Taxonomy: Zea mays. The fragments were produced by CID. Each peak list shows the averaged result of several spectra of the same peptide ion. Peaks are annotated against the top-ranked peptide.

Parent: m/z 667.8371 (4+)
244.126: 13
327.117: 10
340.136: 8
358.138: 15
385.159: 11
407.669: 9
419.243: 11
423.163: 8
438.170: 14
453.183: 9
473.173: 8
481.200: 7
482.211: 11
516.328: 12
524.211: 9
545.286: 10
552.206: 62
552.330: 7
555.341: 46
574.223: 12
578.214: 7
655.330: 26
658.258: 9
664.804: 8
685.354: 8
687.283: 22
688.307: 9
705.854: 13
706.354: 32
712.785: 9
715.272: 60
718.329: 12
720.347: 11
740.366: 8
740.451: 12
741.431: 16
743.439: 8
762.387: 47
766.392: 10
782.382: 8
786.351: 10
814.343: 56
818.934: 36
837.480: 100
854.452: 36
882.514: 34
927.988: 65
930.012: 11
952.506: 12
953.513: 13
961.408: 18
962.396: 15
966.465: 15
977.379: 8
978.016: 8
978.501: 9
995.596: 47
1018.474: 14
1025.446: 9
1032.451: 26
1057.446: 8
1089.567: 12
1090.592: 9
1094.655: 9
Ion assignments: 740.451 -> y7 | 837.480 -> y8 | 419.243 -> y8²⁺ | 952.506 -> y9 | 1089.567 -> y10 | 545.286 -> y10²⁺ | 655.330 -> y12²⁺ | 705.854 -> y13²⁺ | 762.387 -> y14²⁺ | 818.934 -> y15²⁺ | 854.452 -> y16²⁺ | 927.988 -> y17²⁺ | 706.354 -> y19³⁺ | 438.170 -> b4 | 552.206 -> b5 | 715.272 -> b6 | 358.138 -> b6²⁺ | 814.343 -> b7 | 407.669 -> b7²⁺ | 961.408 -> b8 | 481.200 -> b8²⁺ | 1032.451 -> b9 | 524.211 -> a5 | 687.283 -> a6 | 786.351 -> a7 | 473.173 -> GYHD internal | 953.513 -> y9 iso1 | 962.396 -> b8 iso1
Proposed sequence: HN[+0.9840]GQNYVFALLTGYHDPPAGVQIR
Estimated confidence: probable, 95%
Could also be: n/a
Bonds covered: 13 of 23
Stretches of unproven order: H1-Q4, G13-Y14, P18-R24